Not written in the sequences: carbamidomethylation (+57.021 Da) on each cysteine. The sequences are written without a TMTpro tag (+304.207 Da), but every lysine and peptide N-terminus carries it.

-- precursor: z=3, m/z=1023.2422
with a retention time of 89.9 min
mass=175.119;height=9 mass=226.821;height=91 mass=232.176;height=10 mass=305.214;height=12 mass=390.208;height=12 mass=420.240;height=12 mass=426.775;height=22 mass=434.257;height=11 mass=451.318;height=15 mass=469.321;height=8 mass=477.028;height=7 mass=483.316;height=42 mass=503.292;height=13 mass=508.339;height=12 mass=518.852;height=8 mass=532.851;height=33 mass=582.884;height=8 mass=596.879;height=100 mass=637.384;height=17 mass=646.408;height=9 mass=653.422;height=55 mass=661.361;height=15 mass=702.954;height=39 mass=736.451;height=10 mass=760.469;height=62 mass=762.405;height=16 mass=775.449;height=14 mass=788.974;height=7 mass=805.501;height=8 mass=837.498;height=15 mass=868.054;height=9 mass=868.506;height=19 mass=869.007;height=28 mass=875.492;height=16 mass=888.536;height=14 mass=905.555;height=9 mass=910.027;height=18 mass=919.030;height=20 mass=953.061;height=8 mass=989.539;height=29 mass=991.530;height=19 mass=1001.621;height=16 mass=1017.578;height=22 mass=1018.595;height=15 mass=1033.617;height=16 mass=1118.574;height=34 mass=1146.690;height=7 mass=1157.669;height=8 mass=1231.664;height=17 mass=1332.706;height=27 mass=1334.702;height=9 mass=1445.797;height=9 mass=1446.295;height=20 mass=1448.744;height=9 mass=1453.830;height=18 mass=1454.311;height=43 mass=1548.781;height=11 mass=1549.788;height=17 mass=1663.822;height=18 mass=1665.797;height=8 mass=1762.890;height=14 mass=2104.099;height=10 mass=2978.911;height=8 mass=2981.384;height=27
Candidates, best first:
  DKIVQLVDTDTIENLTSALSQR (99%)
Modifications: only the fixed ones; Precursor error: -0.3 ppm; Cleavages seen: 18 of 21; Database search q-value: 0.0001; Neutral mass: 3066.705 Da
Labelled peaks: 175.119 [y1] | 390.208 [y3] | 503.292 [y4] | 661.361 [y6] | 762.405 [y7] | 875.492 [y8] | 989.539 [y9] | 1118.574 [y10] | 1231.664 [y11] | 1332.706 [y12] | 1548.781 [y14] | 1663.822 [y15] | 1762.890 [y16] | 420.240 [b1] | 426.775 [b2++] | 483.316 [b3++] | 532.851 [b4++] | 596.879 [b5++] | 653.422 [b6++] | 702.954 [b7++] | 760.469 [b8++] | 868.506 [b10++] | 919.030 [b11++] | 910.027 [b11-H2O++] | 305.214 [cleaved tag] | 869.007 [b10++ 13C] | 1549.788 [y14 13C]

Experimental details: Protein digestion was performed with trypsin. Note that the instrument was Orbitrap Fusion Lumos.